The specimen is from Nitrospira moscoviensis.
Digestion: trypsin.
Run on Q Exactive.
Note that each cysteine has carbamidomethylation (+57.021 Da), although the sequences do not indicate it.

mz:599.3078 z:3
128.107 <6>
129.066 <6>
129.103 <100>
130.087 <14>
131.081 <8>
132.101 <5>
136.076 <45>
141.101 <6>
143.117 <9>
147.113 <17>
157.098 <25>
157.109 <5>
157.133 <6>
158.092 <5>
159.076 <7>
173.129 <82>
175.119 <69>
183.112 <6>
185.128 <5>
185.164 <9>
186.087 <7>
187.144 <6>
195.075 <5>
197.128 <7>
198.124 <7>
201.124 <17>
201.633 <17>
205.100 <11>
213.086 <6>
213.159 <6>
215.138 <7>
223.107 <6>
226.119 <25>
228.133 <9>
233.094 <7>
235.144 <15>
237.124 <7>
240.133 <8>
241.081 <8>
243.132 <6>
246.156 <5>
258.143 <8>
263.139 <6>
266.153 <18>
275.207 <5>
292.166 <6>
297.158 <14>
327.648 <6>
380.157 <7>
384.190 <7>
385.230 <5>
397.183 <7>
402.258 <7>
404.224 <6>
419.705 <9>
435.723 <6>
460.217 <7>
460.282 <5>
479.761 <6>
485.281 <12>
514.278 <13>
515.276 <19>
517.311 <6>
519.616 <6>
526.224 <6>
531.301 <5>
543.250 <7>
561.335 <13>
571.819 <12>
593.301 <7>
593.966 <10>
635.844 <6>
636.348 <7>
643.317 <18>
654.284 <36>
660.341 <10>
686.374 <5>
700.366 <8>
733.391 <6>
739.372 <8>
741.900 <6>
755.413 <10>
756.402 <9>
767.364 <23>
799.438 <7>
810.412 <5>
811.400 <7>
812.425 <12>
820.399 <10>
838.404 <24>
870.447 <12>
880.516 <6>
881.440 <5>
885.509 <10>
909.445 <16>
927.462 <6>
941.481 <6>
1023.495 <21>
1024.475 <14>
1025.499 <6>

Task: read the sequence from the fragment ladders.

The 3+ precursor at m/z 599.3078 corresponds to a neutral mass of 1794.902 Da.

y ladder (C-terminus first), start = water + proton (19.018):
y1 175.119: +156.101 = R
y3 402.258: +227.139 = a mass that would fit A + R, or L/I + N, or Q + V
y4 531.301: +129.043 = E
y5 660.341: +129.040 = E
From the last y ion up to MH+: 1135.57 = a gap, not read here

The b series is read from the N-terminus and starts from a proton (1.007):
b? 241.081: +240.074 = a gap, not read here
b? 397.183: +156.102 = R
b? 526.224: +129.041 = E
b? 654.284: +128.060 = Q
b? 767.364: +113.080 = L/I
b? 838.404: +71.040 = A
b? 909.445: +71.041 = A
b? 1023.495: +114.050 = N

b 1023.495 plus y 660.341 differs from the neutral mass plus two protons by 113.08 = L/I

Sequence with mass gaps: [240.074 Da]REQLAANLEE[227.139 Da]R. L = Leu or Ile.

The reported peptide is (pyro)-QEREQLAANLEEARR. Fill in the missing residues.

240.074 = (pyro)-QE (calculated 240.075)
227.139 = AR (calculated 227.138)
Its calculated mass is 1794.897 Da, and the precursor gives 1794.902.

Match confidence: high, 99%
Marked peaks:
  157.109 y1-H2O
  158.092 y1-NH3
  175.119 y1
  201.633 y3²⁺
  213.086 a2
  241.081 b2
  266.153 y4²⁺
  327.648 b5²⁺
  380.157 b3-NH3
  384.190 b6²⁺
  385.230 y3-NH3
  397.183 b3
  402.258 y3
  419.705 b7²⁺
  435.723 y7-NH3²⁺
  479.761 y8²⁺
  514.278 y4-NH3
  515.276 y9²⁺
  526.224 b4
  531.301 y4
  543.250 internal-EREQ
  571.819 y10²⁺
  593.301 precursor-H2O³⁺
  635.844 y11²⁺
  636.348 y11²⁺ M+1
  643.317 y5-NH3
  654.284 b5
  660.341 y5
  700.366 y12²⁺
  739.372 a6
  755.413 y6-H2O
  756.402 y6-NH3
  767.364 b6
  810.412 a7
  811.400 b14²⁺
  820.399 b7-H2O
  838.404 b7
  870.447 y7-NH3
  909.445 b8
  941.481 y8-NH3
  1023.495 b9